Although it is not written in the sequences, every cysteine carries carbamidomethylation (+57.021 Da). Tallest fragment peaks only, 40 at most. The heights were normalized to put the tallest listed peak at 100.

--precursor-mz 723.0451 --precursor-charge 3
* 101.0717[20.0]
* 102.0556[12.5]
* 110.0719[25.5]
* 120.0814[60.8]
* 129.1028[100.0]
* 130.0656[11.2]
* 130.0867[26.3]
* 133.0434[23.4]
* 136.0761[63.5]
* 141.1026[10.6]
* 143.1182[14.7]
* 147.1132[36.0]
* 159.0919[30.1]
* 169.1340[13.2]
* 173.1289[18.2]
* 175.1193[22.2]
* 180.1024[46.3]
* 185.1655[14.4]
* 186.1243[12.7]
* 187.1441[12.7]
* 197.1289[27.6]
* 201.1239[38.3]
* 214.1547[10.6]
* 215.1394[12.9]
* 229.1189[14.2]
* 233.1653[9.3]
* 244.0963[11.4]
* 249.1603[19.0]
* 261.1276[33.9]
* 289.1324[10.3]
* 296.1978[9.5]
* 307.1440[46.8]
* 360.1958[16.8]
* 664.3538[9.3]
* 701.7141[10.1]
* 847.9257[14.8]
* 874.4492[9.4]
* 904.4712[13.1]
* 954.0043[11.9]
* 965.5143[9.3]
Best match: IM[+15.9949]VIKDIEREDIEFICK (confidence 0.90)
Modifications: oxidation on M2 | Elemental formula: C95H159N23O30S2 | Mass error: +3.2 ppm | Matched intensity: 51% | Precursor neutral mass: 2166.113 Da | Order not shown by the fragments: I1-M2, K5-F14
Marked peaks: 129.1028 y(1)-H2O, 120.0814 Imm-F, 307.1440 y(2), 147.1132 y(1), 261.1276 b(2), 197.1289 b(2)-CH4SO, 130.0867 y(1)-NH3, 133.0434 Imm-C(cam), 360.1958 b(3), 847.9257 y(13)++, 904.4712 y(14)++, 102.0556 Imm-E, 954.0043 y(15)++, 289.1324 y(2)-H2O, 701.7141 parent-CH4SO+++, 296.1978 b(3)-CH4SO, 874.4492 b(14)++

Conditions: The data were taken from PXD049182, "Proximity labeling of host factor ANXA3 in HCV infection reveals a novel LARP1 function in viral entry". The study looks for host proteins near annexin A3 (ANXA3) in hepatitis C virus-infected hepatoma cells, using BioID2 proximity labeling with SILAC quantification. ANXA3-BioID2 or BioID2-only cells, HCV-infected or uninfected, were biotin-labeled. Sample conditions: organism: Homo sapiens; hepatitis C virus; strain: Huh7.5; material: cell lysate streptavidin pull-down; extract: biotinylated proteins, streptavidin enrichment, in-gel trypsin digest. Protease used: trypsin. Fragment spectra were generated by HCD and measured on Q Exactive.